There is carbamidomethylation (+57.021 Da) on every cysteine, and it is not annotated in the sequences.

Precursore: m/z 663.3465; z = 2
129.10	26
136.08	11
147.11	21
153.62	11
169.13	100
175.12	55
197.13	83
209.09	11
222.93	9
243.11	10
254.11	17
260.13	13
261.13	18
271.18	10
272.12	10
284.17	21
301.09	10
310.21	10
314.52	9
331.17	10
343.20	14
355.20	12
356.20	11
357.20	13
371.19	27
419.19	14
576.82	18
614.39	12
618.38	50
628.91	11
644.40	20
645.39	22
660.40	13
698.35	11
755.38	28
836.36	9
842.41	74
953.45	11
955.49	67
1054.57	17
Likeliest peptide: SSPVLSGGQTGAHK [99%]
PTMs: none
Theoretical neutral mass: 1324.6735 Da
Matched intensity: 40%
Termini: one end was not made by the enzyme
Marked peaks: 147.11 -> y1; 284.17 -> y2; 355.20 -> y3; 698.35 -> y7; 755.38 -> y8; 842.41 -> y9; 955.49 -> y10; 1054.57 -> y11; 272.12 -> b3; 371.19 -> b4; 129.10 -> y1-H2O; 254.11 -> b3-H2O; 953.45 -> b11-H2O; 343.20 -> a4; 310.21 -> int. PVL

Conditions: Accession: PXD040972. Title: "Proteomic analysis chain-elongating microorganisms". Sample conditions: organism: Clostridium kluyveri-dominated enrichment culture; material: cell pellet; medium: mineral medium. Protein digestion was performed with trypsin. Measured on Q Exactive (HCD).